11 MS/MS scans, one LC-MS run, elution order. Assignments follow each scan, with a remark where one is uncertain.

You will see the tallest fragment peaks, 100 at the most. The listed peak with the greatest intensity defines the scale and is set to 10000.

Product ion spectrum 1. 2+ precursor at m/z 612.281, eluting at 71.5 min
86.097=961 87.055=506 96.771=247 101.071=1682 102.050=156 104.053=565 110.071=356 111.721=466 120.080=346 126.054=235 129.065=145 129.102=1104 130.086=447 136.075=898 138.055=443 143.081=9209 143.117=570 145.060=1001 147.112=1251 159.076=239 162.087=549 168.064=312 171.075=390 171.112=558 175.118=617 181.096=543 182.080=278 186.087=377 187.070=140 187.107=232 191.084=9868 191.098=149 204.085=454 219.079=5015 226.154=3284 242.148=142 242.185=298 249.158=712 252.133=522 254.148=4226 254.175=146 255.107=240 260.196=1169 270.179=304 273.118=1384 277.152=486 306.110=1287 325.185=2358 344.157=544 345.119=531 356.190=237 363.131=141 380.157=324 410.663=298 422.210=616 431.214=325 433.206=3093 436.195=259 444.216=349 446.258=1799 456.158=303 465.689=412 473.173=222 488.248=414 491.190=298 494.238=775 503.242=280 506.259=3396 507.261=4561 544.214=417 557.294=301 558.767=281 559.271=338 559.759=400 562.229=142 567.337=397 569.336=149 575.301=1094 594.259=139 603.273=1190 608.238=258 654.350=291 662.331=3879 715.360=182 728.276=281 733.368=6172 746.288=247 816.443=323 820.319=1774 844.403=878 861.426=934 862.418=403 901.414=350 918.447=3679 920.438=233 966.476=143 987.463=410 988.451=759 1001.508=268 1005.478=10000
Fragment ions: y1 = 147.112, y2 = 260.196, y4 = 446.258, y5 = 575.301, y6 = 662.331, y7 = 733.368, y8 = 861.426, y8 2+ = 431.214, y9 = 918.447, y10 = 1005.478, y10 2+ = 503.242, b2 = 219.079, b3 = 306.110, b4 = 363.131, b5 = 491.190, b6 = 562.229, y1-H2O = 129.102, y1-NH3 = 130.086, y2-H2O = 242.185, y5-H2O = 557.294, y7-H2O = 715.360, y8-NH3 = 844.403, y8-H2O 2+ = 422.210, y9-NH3 = 901.414, y10-H2O = 987.463, y10-NH3 = 988.451, y10-H2O 2+ = 494.238, y11-H2O 2+ = 559.759, b4-H2O = 345.119, b5-H2O = 473.173, b6-H2O = 544.214, a2 = 191.084, precursor-H2O 2+ = 603.273, int SG = 145.060, int AS = 159.076, int GQ = 186.087, int EG = 187.070, int SGQ-H2O = 255.107, int SGQ = 273.118, int SGQA = 344.157, imm L/I = 86.097, imm Q = 101.071, imm M = 104.053
Rank 1: SMSGQASEGELK (0.99)
Termini: one end was not made by the enzyme

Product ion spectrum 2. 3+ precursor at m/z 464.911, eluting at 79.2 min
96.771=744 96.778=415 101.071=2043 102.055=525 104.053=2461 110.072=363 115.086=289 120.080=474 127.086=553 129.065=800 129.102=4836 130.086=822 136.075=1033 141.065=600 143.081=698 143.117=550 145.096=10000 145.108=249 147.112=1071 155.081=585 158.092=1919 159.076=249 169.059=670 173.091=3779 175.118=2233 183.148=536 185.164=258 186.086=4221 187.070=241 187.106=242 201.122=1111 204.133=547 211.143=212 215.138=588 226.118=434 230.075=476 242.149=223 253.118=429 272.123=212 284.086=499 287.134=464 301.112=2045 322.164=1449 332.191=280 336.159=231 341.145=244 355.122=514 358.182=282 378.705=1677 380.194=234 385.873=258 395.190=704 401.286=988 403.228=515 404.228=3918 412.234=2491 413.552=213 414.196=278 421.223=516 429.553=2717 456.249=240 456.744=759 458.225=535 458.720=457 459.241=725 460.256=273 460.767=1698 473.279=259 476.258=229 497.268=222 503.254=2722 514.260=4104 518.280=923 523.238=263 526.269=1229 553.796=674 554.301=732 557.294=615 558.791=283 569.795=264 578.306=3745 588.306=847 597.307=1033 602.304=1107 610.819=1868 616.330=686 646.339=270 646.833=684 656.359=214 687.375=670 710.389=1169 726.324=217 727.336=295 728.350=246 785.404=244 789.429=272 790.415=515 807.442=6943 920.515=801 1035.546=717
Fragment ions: y1 = 147.112, y3 = 332.191, y4 = 526.269, y5 = 597.307, y6 = 710.389, y7 = 807.442, y7 2+ = 404.228, y8 2+ = 460.767, y9 = 1035.546, y9 2+ = 518.280, y10 2+ = 553.796, y11 2+ = 610.819, y12 2+ = 646.339, b2 = 173.091, b3 = 287.134, y1-H2O = 129.102, y1-NH3 = 130.086, y7-NH3 = 790.415, y11-NH3 2+ = 602.304, b2-H2O = 155.081, b4-NH3 = 341.145, a2 = 145.096, int NAD = 301.112, int NADL = 414.196, int PLAH[Carbamidomethyl] = 476.258, imm Q = 101.071, imm H = 110.072, y10 2+ M+1 = 554.301
Rank 1: TANADLPLAH[Carbamidomethyl]GQK (0.75)

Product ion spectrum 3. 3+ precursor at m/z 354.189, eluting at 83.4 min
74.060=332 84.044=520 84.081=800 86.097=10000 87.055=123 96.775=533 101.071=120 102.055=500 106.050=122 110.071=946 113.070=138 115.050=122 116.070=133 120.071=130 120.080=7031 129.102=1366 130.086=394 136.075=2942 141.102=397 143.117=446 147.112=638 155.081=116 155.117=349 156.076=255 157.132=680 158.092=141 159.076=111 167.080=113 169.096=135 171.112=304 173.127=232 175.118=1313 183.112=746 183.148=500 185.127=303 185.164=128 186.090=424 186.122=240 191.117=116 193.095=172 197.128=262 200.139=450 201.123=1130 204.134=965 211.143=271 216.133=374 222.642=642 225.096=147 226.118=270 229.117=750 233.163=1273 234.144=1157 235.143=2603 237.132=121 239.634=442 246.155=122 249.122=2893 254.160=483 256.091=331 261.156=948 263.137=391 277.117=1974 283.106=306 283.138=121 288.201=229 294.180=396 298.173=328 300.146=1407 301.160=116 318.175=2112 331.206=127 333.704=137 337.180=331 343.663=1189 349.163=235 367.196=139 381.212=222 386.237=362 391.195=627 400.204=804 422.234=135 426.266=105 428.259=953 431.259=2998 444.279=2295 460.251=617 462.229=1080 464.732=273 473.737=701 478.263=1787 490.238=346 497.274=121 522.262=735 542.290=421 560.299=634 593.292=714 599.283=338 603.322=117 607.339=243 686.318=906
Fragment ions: y1 = 175.118, y3 = 391.195, y4 = 462.229, y5 = 599.283, y5 2+ = 300.146, y6 = 686.318, y6 2+ = 343.663, y7 2+ = 400.204, y8 2+ = 473.737, b2 = 261.156, y1-NH3 = 158.092, y8-H2O 2+ = 464.732, a2 = 233.163, imm E-H2O = 84.044, imm L/I = 86.097, imm E = 102.055, imm H = 110.071, imm F = 120.080
Rank 1: LFLSHASER picked at isotope +1 (0.99)

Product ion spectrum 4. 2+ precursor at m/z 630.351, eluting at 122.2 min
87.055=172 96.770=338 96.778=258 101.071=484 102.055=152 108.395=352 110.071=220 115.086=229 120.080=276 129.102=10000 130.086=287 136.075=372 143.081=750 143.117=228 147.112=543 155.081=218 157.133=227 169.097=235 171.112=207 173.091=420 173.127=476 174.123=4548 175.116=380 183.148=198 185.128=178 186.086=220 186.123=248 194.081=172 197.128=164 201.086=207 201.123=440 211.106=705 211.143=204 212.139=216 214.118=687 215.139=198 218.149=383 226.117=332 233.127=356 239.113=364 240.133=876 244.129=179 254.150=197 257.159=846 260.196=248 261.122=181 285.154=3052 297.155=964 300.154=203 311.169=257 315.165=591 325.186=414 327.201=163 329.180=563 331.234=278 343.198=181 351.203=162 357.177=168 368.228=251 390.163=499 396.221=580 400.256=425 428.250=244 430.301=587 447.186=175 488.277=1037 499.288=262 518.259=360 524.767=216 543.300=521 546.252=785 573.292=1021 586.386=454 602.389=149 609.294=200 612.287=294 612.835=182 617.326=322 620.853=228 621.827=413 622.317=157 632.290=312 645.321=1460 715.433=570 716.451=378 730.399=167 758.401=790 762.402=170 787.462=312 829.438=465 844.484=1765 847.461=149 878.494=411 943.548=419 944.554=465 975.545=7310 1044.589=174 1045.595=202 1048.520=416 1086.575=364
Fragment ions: y1 = 147.112, y2 = 218.149, y3 = 331.234, y4 = 430.301, y6 = 586.386, y7 = 715.433, y8 = 878.494, y9 = 975.545, y9 2+ = 488.277, b2 = 285.154, y1-NH3 = 130.086, y2-NH3 = 201.123, y10-NH3 = 1086.575, y10-H2O 2+ = 543.300, a1 = 129.102, a2 = 257.159, int IA-CO = 157.133, int IA = 185.128, int QP = 226.117, int PY-CO = 233.127, int PY = 261.122, int PYE = 390.163, int PYEG = 447.186, int PYEGV = 546.252, int PYEGVV = 645.321, imm Q = 101.071, imm E = 102.055, imm Y = 136.075
Rank 1: [Carbamidomethyl]-VQPYEGVVIAK (0.75)

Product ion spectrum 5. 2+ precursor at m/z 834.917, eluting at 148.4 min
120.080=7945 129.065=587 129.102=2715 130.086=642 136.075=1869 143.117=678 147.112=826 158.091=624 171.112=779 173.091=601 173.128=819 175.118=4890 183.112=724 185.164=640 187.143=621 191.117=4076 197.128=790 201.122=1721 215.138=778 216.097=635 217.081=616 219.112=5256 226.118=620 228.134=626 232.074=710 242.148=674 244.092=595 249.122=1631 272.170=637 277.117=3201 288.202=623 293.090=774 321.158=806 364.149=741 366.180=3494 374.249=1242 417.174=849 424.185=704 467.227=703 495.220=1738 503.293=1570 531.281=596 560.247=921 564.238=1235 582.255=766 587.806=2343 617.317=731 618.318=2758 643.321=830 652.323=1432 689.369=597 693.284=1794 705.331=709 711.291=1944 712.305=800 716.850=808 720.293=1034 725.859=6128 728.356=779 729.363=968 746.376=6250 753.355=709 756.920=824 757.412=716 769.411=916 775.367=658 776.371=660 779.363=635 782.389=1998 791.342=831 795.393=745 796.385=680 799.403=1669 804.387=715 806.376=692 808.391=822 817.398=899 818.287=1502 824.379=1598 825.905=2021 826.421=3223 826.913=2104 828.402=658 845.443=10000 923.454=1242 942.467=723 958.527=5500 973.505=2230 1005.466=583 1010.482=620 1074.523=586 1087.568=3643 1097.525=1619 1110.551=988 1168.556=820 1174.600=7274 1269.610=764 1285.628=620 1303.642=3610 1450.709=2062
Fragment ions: nothing assigned
Rank 1: none found

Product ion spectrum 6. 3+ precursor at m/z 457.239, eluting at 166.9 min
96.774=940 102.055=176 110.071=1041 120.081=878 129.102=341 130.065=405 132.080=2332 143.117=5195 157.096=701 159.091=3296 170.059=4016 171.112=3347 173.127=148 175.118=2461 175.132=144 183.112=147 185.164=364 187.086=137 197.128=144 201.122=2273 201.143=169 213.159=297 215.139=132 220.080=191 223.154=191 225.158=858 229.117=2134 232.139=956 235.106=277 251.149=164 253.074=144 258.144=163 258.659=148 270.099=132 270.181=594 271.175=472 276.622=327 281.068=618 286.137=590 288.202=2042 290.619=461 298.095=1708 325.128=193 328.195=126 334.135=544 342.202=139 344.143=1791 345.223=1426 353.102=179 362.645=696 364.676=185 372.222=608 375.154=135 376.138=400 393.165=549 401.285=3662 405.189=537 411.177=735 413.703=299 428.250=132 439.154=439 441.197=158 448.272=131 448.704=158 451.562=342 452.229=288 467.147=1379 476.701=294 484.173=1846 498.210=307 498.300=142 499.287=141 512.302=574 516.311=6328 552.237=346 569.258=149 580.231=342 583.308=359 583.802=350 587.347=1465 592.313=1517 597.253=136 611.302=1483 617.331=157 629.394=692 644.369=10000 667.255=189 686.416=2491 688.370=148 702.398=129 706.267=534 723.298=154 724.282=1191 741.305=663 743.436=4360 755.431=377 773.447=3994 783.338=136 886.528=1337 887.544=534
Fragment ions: y2 = 288.202, y3 = 401.285, y4 = 516.311, y4 2+ = 258.659, y5 = 629.394, y6 = 686.416, y7 = 773.447, y8 = 886.528, y9 2+ = 512.302, y10 2+ = 592.313, b3 = 484.173, b4 = 597.253, b6 = 741.305, y2-NH3 = 271.175, y4-H2O = 498.300, y4-NH3 = 499.287, y7-H2O = 755.431, y10-H2O 2+ = 583.308, y10-NH3 2+ = 583.802, b6-H2O = 723.298, a4 = 569.258, precursor-NH3 3+ = 451.562, int ISG = 258.144, int GLD = 286.137, int LDL = 342.202, int C[Carbamidomethyl]HI = 411.177, int C[Carbamidomethyl]HIS = 498.210, imm H = 110.071, imm W = 159.091
Rank 1: WC[Carbamidomethyl]HISGLDLVR[Methyl] (0.35)

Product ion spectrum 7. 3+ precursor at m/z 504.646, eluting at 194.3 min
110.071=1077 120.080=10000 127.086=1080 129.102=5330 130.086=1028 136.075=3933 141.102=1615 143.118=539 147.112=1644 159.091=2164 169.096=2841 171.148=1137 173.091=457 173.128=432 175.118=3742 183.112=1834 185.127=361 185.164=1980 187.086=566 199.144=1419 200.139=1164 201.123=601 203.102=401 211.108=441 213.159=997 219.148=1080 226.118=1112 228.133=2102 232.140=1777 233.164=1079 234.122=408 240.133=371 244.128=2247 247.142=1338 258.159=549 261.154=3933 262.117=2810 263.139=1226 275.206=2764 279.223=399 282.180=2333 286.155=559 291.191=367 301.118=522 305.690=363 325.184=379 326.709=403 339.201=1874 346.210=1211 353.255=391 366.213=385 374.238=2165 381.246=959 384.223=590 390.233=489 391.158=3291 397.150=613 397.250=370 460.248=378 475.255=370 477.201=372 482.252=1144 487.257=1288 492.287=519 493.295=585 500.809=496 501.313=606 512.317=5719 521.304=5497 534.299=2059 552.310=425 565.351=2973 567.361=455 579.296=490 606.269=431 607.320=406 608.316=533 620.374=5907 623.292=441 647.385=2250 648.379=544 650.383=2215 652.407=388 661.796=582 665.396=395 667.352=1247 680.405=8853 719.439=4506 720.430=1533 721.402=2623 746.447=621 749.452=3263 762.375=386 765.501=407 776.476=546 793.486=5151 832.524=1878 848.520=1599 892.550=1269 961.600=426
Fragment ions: y1 = 147.112, y2 = 261.154, y3 = 374.238, y4 = 521.304, y5 = 620.374, y6 = 719.439, y7 = 832.524, y9 2+ = 500.809, b5 = 512.317, b7 = 680.405, b8 = 793.486, b8 2+ = 397.250, b9 = 892.550, y1-H2O = 129.102, y1-NH3 = 130.086, y2-NH3 = 244.128, b2-NH3 = 240.133, b2-H2O 2+ = 120.080, b3-NH3 = 339.201, a7 = 652.407, int PAL = 282.180, int GVPA = 325.184, int VVF = 346.210, int VPAL = 381.246, int QVGV = 384.223, y9 2+ M+1 = 501.313
Rank 1: KQVGVPALVVFLNK (0.99)
Termini: one end was not made by the enzyme

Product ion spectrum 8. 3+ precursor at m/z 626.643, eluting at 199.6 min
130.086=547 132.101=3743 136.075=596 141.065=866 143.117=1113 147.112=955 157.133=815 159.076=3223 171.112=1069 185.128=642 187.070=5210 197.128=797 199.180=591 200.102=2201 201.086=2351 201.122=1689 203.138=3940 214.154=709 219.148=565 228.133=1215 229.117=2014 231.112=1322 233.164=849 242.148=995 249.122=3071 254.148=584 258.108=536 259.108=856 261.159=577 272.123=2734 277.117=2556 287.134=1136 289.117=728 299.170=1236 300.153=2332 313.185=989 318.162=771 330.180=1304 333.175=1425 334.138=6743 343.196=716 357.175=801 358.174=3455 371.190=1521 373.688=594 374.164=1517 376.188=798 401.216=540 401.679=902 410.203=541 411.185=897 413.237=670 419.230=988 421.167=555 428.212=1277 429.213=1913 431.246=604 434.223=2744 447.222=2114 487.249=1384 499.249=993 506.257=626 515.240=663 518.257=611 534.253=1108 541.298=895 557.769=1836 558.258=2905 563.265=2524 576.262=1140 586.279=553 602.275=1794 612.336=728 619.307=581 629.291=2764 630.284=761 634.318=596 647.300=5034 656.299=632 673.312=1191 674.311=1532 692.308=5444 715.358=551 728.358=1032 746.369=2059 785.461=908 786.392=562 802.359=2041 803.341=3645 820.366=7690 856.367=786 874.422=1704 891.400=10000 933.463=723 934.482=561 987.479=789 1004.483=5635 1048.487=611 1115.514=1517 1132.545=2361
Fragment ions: y1 = 147.112, y3 = 333.175, y4 = 434.223, y5 = 563.265, y6 = 692.308, y7 = 820.366, y8 = 891.400, y9 = 1004.483, y10 = 1132.545, b2 = 277.117, b3 = 376.188, b4 = 447.222, b5 = 576.262, b6 = 647.300, b7 = 746.369, b8 = 874.422, y1-NH3 = 130.086, y7-H2O = 802.359, y7-NH3 = 803.341, y7-H2O 2+ = 401.679, y10-NH3 = 1115.514, y10-H2O 2+ = 557.769, b2-H2O = 259.108, b3-H2O = 358.174, b4-H2O = 429.213, b5-H2O = 558.258, b6-H2O = 629.291, b7-H2O = 728.358, a2 = 249.122, a4 = 419.230, a6 = 619.307, int TG-H2O = 141.065, int VA-CO = 143.117, int LA-CO = 157.133, int TG = 159.076, int VA = 171.112, int LA = 185.128, int GE = 187.070, int AQ = 200.102, int AE = 201.086, int QL-CO = 214.154, int VQ = 228.133, int QL = 242.148, int QE = 258.108, int AEA = 272.123, int AVQ = 299.170, int VAE = 300.153, int QLA = 313.185, int VAEA = 371.190, int EAVQ = 428.212
Rank 1: EFVAEAVQLAQEETGEK (0.99)
Termini: one end was not made by the enzyme

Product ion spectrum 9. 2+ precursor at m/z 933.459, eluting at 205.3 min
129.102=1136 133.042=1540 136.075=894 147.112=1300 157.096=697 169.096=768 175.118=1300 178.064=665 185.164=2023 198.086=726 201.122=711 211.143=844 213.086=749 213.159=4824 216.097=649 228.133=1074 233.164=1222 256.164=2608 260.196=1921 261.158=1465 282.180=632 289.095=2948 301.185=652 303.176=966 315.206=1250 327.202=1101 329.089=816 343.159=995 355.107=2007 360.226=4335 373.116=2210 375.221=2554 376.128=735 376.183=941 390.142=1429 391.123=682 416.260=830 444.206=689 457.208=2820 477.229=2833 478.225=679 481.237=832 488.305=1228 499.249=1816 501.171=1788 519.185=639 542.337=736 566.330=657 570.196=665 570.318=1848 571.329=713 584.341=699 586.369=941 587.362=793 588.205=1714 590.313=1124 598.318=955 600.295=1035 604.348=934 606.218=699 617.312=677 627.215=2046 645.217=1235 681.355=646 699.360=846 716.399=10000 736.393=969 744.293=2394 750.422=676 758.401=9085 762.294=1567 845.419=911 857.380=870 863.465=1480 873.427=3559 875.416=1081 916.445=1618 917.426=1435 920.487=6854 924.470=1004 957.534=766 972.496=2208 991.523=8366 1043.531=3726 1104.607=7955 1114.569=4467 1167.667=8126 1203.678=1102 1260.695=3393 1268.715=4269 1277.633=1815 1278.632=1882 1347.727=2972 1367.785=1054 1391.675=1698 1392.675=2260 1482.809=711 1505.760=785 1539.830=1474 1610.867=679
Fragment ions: nothing assigned
Rank 1: no reliable match

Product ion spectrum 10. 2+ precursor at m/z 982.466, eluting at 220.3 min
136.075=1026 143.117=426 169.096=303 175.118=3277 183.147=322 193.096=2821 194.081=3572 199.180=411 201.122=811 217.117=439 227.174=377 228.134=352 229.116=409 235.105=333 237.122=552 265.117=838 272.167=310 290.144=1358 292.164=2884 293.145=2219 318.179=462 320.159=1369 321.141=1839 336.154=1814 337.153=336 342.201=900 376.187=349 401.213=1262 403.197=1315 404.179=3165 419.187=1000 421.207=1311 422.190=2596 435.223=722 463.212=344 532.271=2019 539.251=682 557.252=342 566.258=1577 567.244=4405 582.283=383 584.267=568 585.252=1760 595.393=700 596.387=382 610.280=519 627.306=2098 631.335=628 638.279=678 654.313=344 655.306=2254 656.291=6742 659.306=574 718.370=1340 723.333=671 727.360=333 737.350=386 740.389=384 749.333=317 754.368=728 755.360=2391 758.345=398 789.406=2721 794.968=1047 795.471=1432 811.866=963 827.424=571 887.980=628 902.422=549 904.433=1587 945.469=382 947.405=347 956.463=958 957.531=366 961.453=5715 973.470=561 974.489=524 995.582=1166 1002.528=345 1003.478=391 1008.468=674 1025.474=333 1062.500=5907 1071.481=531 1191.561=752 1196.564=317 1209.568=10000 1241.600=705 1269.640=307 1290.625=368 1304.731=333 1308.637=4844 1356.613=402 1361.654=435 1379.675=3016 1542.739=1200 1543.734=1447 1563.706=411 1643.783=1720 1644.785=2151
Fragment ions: nothing assigned
Rank 1: unknown

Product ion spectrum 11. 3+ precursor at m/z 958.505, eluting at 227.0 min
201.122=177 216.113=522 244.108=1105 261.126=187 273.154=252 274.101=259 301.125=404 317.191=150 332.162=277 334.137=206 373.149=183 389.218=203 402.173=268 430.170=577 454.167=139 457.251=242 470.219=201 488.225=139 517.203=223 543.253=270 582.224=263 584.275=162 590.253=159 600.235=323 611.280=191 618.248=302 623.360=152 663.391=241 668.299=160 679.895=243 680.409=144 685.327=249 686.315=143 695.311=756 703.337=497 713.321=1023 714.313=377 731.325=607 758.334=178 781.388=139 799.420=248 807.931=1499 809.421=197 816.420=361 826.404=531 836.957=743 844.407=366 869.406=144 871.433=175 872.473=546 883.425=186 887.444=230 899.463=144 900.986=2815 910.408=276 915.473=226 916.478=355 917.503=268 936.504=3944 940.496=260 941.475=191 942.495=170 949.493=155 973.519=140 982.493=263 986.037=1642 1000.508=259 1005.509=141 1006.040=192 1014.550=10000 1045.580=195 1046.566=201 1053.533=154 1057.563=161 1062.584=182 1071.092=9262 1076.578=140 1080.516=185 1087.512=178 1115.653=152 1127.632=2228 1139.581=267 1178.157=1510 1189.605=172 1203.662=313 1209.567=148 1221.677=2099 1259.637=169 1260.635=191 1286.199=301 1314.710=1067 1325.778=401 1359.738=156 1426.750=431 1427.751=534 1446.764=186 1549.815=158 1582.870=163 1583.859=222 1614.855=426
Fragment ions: y8 = 917.503, y11 2+ = 623.360, y12 2+ = 679.895, y15 2+ = 836.957, y16 2+ = 872.473, y17 2+ = 900.986, y18 2+ = 936.504, y19 2+ = 986.037, y20 2+ = 1014.550, y21 2+ = 1071.092, y22 2+ = 1127.632, y23 2+ = 1178.157, y24 2+ = 1221.677, y25 2+ = 1286.199, y26 2+ = 1314.710, b2 = 244.108, b3 = 301.125, b4 = 430.170, b5 = 517.203, b6 = 618.248, b7 = 731.325, b8 = 844.407, b10 = 1000.508, y20-NH3 2+ = 1006.040, y21-NH3 2+ = 1062.584, b6-H2O = 600.235, b7-H2O = 713.321, b8-H2O = 826.404, b9-H2O = 883.425, b10-H2O = 982.493, b11-H2O = 1053.533, a2 = 216.113, a4 = 402.173, a6 = 590.253, a7 = 703.337, a8 = 816.420, int VT = 201.122, int GES = 274.101, int WGE = 373.149, int FQL = 389.218
Rank 1: GWGESTIIGVAGAGQEIATRPFQLVTGR picked at isotope +2 (0.99)

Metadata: Proteins were cut into peptides with trypsin. Fragmentation by HCD; spectra measured on Q Exactive.